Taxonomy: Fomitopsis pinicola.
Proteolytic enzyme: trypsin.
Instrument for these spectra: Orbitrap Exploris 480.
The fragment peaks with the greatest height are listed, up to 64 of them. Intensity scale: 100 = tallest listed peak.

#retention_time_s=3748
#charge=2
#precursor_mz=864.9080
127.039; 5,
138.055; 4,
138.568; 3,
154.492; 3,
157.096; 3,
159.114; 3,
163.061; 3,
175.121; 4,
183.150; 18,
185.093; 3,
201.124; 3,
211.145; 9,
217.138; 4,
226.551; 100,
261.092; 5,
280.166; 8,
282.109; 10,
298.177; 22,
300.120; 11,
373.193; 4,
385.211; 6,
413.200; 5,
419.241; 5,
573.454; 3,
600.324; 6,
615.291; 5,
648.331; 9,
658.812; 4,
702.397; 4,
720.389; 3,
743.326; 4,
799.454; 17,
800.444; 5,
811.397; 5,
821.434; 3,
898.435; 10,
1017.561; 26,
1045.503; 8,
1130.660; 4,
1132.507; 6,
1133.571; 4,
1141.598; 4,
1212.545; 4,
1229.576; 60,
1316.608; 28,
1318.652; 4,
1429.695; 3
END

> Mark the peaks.
175.121 is y1 +R, 648.331 is y6, 811.397 is y7 +Y, 898.435 is y8 +S, 1045.503 is y9 +F, 1132.507 is y10 +S, 1229.576 is y11 +P, 615.291 is y11++, 1316.608 is y12 +S, 658.812 is y12++, 1429.695 is y13 +I, 300.120 is b3 +DSP, 413.200 is b4 +I, 1212.545 is y11-NH3, 282.109 is b3-H2O, 385.211 is a4, 280.166 is int SPI-H2O, 298.177 is int SPI

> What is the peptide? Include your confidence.
DSPISPSFSYGSETVR
Chance of being right: 0.99

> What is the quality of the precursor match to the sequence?
Calc. m/z 864.9074, error +0.7 ppm.

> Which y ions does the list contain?
y1, y6, y7, y8, y9, y10, y11, y12 and y13.

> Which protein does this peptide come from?
glucan 1,3-beta-glucosidase (FOMPIDRAFT_56163, S8FE01, Fomitopsis schrenkii), residues 24 to 39.